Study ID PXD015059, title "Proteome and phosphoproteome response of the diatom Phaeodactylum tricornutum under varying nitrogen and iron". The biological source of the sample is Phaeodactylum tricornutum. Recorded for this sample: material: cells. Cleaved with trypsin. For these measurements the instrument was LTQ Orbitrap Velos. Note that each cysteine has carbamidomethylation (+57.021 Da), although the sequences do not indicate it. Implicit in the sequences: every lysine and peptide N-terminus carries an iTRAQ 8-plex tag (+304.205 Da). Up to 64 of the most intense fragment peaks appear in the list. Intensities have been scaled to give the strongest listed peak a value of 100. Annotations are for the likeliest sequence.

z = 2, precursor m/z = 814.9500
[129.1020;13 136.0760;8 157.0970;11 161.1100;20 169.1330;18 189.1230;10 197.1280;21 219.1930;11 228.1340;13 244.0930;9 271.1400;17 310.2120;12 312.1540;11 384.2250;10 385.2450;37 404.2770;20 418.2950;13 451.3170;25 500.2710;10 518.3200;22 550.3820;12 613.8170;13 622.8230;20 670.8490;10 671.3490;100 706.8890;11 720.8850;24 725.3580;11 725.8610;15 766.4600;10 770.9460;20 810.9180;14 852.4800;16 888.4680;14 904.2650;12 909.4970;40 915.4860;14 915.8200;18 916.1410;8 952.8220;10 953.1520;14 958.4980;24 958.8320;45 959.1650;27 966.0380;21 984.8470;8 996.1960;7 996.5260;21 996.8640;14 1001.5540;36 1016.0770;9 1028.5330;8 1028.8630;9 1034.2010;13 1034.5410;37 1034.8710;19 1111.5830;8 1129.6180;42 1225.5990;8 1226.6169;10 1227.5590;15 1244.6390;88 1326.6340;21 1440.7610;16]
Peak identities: 189.12 y(2) +LG, 385.25 y(4) +PV, 500.27 y(5) +D, 1111.58 y(11), 1225.60 y(12) +N, 404.28 b(1) +V, 518.32 b(2) +N, 888.47 b(6), 1001.55 b(7) +I, 1129.62 b(8) +Q, 1244.64 b(9) +D, 1440.76 b(11) +PV, 1226.62 b(9)-18, 310.21 int. PVL, 312.15 int. DPV
Proposed peptide: VNPDGTIQDPVLG (99%)
Elemental formula: C64[13C]7H117N18[15N]O24
Theoretical neutral mass: 1627.8724 Da
Backbone bonds with an ion: 7 of 12
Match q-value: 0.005
From protein: Rieske domain-containing protein (PTTT1_LOCUS2448, A0A8J9X0V7)
Order not shown by the fragments: P3-T6, P10-V11, L12-G13